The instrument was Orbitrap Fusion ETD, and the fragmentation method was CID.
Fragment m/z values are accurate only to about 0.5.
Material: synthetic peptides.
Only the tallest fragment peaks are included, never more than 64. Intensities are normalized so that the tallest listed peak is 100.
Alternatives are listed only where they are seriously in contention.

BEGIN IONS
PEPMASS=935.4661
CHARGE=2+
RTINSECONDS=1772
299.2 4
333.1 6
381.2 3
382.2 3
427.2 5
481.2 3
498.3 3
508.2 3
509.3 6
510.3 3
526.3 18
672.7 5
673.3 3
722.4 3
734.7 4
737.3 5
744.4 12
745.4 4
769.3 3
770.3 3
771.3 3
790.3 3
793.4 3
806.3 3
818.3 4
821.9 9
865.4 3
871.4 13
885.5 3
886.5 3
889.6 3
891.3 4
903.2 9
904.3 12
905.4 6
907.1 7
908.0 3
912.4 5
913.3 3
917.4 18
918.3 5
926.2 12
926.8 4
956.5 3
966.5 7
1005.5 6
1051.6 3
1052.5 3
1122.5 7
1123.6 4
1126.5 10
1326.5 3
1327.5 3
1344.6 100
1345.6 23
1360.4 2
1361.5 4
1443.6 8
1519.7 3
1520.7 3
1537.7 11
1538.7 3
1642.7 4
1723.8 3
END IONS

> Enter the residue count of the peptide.
Residues: 16.

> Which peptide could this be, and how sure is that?
VQAQVPNQTC[+57.0215]PNTVWK
Estimated probability: 99%

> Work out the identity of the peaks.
{"299.2": "b3", "333.1": "y2", "427.2": "b4", "498.3": "a5", "508.2": "b5-H2O", "509.3": "b5-NH3", "510.3": "b5-NH3 M+1", "526.3": "b5", "722.4": "y12^2+", "737.3": "b7", "744.4": "y6", "745.4": "y6 M+1", "821.9": "y14^2+", "865.4": "b8", "904.3": "y7", "905.4": "y7 M+1", "926.2": "parent-H2O^2+", "966.5": "b9", "1005.5": "y8", "1126.5": "b10", "1326.5": "y11-H2O", "1327.5": "y11-NH3", "1344.6": "y11", "1345.6": "y11 M+1", "1443.6": "y12", "1519.7": "b14-H2O", "1537.7": "b14", "1538.7": "b14 M+1", "1642.7": "y14", "1723.8": "b15"}